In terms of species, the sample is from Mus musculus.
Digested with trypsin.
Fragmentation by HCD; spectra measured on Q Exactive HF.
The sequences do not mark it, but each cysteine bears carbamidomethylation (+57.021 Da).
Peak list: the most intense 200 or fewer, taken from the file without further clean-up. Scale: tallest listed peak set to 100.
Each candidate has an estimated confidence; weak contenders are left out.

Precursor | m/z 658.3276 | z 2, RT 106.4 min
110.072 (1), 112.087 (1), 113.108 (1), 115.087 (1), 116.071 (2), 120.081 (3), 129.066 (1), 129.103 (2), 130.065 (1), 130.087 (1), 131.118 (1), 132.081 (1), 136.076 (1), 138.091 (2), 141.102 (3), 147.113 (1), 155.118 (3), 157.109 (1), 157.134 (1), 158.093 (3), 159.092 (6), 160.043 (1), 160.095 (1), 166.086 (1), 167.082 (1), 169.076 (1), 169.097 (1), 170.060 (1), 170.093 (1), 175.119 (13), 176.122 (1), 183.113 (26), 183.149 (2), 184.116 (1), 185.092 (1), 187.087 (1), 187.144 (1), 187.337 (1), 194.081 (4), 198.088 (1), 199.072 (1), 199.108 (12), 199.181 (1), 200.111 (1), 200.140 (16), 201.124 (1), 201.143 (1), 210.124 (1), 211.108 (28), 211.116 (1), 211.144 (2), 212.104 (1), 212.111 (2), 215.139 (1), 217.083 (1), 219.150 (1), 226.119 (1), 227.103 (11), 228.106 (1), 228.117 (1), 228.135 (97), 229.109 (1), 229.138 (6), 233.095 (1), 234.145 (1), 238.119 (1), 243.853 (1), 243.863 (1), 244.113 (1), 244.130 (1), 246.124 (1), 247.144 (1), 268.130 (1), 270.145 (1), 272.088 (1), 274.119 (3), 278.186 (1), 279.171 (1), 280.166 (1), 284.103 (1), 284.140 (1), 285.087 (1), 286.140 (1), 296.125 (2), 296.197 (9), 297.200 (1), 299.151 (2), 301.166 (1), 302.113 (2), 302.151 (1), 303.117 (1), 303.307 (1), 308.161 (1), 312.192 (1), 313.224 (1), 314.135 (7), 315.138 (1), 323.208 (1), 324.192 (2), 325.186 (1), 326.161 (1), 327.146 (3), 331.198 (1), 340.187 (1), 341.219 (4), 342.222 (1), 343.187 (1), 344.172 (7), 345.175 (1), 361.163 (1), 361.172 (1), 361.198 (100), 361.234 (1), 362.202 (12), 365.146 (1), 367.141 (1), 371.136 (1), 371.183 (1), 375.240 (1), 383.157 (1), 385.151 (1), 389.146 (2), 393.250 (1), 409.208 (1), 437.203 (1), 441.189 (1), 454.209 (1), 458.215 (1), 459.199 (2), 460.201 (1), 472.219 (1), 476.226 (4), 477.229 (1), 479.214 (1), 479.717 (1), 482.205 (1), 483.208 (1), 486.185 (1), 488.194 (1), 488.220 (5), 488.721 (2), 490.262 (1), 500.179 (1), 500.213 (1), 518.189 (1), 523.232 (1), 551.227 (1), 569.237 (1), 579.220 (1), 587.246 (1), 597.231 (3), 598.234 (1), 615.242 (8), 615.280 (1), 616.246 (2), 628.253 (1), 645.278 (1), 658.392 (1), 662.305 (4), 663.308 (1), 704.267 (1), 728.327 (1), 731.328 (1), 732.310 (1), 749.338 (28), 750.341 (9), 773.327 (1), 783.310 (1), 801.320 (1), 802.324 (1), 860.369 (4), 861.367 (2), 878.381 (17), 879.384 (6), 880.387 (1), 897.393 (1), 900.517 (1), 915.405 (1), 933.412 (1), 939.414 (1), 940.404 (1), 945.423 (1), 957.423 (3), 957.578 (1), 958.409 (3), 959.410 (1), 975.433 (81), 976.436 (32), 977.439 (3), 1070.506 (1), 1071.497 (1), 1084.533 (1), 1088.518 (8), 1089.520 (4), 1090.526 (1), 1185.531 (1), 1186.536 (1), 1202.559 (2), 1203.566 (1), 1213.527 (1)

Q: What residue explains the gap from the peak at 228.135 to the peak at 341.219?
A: It works out to 113.084, which fits leucine or isoleucine (L/I) (residue mass 113.084).

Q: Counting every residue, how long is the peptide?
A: 10 residues.

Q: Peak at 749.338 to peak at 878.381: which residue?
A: That is a gap of 129.043, so it matches glutamate (E) (residue mass 129.043).

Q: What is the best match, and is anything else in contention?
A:
- LNLPESWDWR, 99%

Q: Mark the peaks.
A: 175.119 (y1 +R), 361.198 (y2 +W), 476.226 (y3 +D), 662.305 (y4 +W), 749.338 (y5 +S), 878.381 (y6 +E), 975.433 (y7 +P), 488.220 (y7(2+)), 1088.518 (y8 +L), 1202.559 (y9 +N), 228.135 (b2 +LN), 341.219 (b3 +L), 157.109 (y1-H2O), 158.093 (y1-NH3), 343.187 (y2-H2O), 344.172 (y2-NH3), 458.215 (y3-H2O), 459.199 (y3-NH3), 645.278 (y4-NH3), 731.328 (y5-H2O), 732.310 (y5-NH3), 860.369 (y6-H2O), 957.423 (y7-H2O), 958.409 (y7-NH3), 479.214 (y7-H2O(2+)), 1070.506 (y8-H2O), 1185.531 (y9-NH3), 210.124 (b2-H2O), 211.108 (b2-NH3), 323.208 (b3-H2O), 324.192 (b3-NH3), 200.140 (a2), 313.224 (a3), 183.149 (internal LP-CO), 199.072 (internal ES-H2O), 199.108 (internal PE-CO), 211.144 (internal LP), 217.083 (internal ES), 227.103 (internal PE), 246.124 (internal SW-CO), 274.119 (internal SW), 296.125 (internal PES-H2O), 302.113 (internal WD), 314.135 (internal PES), 325.186 (internal NLP), 340.187 (internal LPE), 371.136 (internal SWD-H2O), 389.146 (internal SWD), 488.194 (internal WDW), 500.213 (internal PESW), 518.189 (internal ESWD), 615.242 (internal PESWD), 801.320 (internal PESWDW), 112.087 (imm(R-NH3)), 159.092 (imm(W)), 160.095 (imm(W) isotope), 176.122 (y1 isotope), 200.111 (internal PE-CO isotope), 201.143 (a2 isotope), 228.106 (internal PE isotope), 229.138 (b2 isotope), 303.117 (internal WD isotope), 315.138 (internal PES isotope), 342.222 (b3 isotope), 345.175 (y2-NH3 isotope), 362.202 (y2 isotope), 460.201 (y3-NH3 isotope), 477.229 (y3 isotope), 479.717 (y7-H2O(2+) isotope), 488.721 (y7(2+) isotope), 616.246 (internal PESWD isotope), 663.308 (y4 isotope), 750.341 (y5 isotope), 802.324 (internal PESWDW isotope), 861.367 (y6-H2O isotope), 879.384 (y6 isotope), 880.387 (y6 2nd isotope), 959.410 (y7-NH3 isotope), 976.436 (y7 isotope), 977.439 (y7 2nd isotope), 1089.520 (y8 isotope), 1090.526 (y8 2nd isotope), 1186.536 (y9-NH3 isotope), 1203.566 (y9 isotope)

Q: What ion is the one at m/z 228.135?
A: m/z 228.135: b2, the first 2 residues (LN), charge 1+.

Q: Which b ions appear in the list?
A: b2 and b3.